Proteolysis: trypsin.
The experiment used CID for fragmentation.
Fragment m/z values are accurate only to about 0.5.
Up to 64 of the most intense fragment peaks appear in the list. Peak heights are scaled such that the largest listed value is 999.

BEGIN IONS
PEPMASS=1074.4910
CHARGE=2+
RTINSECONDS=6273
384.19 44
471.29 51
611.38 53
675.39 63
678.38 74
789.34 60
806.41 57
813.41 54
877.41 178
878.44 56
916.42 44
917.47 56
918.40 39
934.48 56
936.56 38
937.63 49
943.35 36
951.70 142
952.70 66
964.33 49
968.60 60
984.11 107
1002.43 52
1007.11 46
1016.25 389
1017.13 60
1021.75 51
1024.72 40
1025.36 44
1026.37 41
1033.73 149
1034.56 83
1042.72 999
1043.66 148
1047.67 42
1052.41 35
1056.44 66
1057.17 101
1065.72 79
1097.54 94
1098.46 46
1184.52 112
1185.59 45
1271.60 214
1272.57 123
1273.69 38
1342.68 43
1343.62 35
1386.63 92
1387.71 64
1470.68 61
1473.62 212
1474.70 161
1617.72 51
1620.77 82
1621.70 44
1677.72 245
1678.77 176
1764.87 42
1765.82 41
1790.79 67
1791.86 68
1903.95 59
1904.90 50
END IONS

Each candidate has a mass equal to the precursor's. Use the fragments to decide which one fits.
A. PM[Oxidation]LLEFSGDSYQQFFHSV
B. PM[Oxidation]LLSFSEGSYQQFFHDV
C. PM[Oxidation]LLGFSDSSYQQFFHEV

Final answer: C, PM[Oxidation]LLGFSDSSYQQFFHEV.

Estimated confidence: 99%
Assigned peaks:
mz,ion
384.19,y(3)
471.29,b(4)
675.39,b(6)
678.38,y(5)
789.34,y(6)-NH3
806.41,y(6)
877.41,b(8)
878.44,b(8) 13C
916.42,y(7)-H2O
917.47,y(7)-NH3
918.40,y(7)-NH3 13C
934.48,y(7)
936.56,a(9)
951.70,b(16)^2
964.33,b(9)
1016.25,b(17)^2
1065.72,p-H2O^2
1097.54,y(8)
1098.46,y(8) 13C
1184.52,y(9)
1185.59,y(9) 13C
1271.60,y(10)
1272.57,y(10) 13C
1342.68,b(12)
1343.62,b(12) 13C
1386.63,y(11)
1387.71,y(11) 13C
1470.68,b(13)
1473.62,y(12)
1474.70,y(12) 13C
1617.72,b(14)
1620.77,y(13)
1621.70,y(13) 13C
1677.72,y(14)
1678.77,y(14) 13C
1764.87,b(15)
1765.82,b(15) 13C
1790.79,y(15)
1791.86,y(15) 13C
1903.95,y(16)
1904.90,y(16) 13C